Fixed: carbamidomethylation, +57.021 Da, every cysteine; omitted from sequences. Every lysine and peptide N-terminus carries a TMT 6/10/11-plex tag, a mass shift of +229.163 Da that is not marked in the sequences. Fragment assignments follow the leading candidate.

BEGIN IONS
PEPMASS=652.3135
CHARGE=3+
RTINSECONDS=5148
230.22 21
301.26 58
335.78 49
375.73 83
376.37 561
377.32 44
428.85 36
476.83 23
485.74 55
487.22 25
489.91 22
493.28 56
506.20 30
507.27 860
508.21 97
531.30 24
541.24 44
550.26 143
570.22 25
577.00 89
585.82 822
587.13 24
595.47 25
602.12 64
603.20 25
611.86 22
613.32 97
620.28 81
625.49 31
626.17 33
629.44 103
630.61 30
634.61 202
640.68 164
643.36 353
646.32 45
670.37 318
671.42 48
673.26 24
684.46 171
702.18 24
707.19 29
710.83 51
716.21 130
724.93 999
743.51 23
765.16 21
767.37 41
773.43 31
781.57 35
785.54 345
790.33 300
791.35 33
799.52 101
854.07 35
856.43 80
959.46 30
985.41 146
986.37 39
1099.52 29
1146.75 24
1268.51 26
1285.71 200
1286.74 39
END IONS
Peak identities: 376.37 [y1], 507.27 [y2], 670.37 [y3], 335.78 [y3++], 785.54 [y4], 485.74 [y6++], 613.32 [b3], 684.46 [b4], 799.52 [b5], 985.41 [b7], 493.28 [b7++], 585.82 [b9++], 1285.71 [b10], 643.36 [b10++], 724.93 [b11++], 790.33 [b12++], 767.37 [y4-H2O], 577.00 [b9-H2O++], 634.61 [b10-H2O++], 550.26 [y7++ or b8++], 856.43 [y5 or b6], 377.32 [y1 iso1], 508.21 [y2 iso1], 671.42 [y3 iso1], 986.37 [b7 iso1], 1286.74 [b10 iso1]
Ranked matches:
- GYYADGENADYMK [very strong]
PTMs: only the fixed ones
Formula: C81[13C]8H129N17[15N]2O28S
Calculated mass: 1953.9184 Da
Matched intensity: 80%
Backbone bonds with an ion: 8 of 12
Protein match: N-alpha-acetyltransferase 11 (PAPYR_2324, A0ABQ8US57)
Position in protein: 138-150
Protein's organism: Paratrimastix pyriformis
Residues the ladder does not order: G1-Y3, G6-E7, N8-A9

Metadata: Origin (species): Paratrimastix pyriformis. Sample conditions: material: cells; tmt channels: differential centrifugation subcellular fractions (LOPIT). Proteolytic enzyme: trypsin. How were the spectra acquired? On Orbitrap Fusion, using CID. Low-resolution MS/MS; allow 0.5 m/z on fragment masses.